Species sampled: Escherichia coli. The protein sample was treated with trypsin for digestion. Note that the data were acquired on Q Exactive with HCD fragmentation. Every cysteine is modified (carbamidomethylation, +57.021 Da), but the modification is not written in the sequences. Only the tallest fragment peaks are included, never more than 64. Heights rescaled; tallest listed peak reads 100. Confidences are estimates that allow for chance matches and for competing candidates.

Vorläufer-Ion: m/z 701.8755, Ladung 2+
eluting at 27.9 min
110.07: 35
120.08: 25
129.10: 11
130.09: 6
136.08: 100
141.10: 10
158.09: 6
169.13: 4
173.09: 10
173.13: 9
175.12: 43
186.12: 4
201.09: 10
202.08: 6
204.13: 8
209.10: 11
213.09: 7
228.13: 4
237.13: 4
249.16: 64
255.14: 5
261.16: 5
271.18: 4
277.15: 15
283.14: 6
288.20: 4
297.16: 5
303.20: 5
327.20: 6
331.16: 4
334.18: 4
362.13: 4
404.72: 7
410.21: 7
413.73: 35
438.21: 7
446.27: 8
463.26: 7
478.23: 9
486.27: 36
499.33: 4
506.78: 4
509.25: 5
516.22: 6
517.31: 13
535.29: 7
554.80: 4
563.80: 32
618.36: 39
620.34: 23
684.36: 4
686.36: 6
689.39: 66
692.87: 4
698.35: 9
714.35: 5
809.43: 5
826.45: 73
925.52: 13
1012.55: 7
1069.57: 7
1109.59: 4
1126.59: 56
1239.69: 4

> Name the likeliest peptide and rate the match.
YLGGSVHATAGTLR (confidence 0.99)

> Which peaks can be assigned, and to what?
imm(H) 110.07, imm(Y) 136.08, y1-NH3 158.09, internal-AT 173.09, y1 175.12, internal-GGS 202.08, internal-HA 209.10, internal-LGG 228.13, internal-VH 237.13, a2 249.16, y2-NH3 271.18, b2 277.15, y2 288.20, internal-TAGT 331.16, b3 334.18, y8-H2O^2 404.72, y8^2 413.73, y4 446.27, y9^2 463.26, b5 478.23, y10^2 506.78, y5 517.31, y11^2 535.29, y12-H2O^2 554.80, y12^2 563.80, y6 618.36, y13^2 620.34, a7 686.36, y7 689.39, precursor-H2O^2 692.87, b7 714.35, y8-NH3 809.43, y8 826.45, y9 925.52, y10 1012.55, y11 1069.57, y12 1126.59, y13 1239.69

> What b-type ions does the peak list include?
b2, b3, b5 and b7.

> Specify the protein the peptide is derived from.
Uncharacterized lipoprotein YbjP (ybjP, P75818), residues 152 to 165.

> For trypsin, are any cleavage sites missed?
None.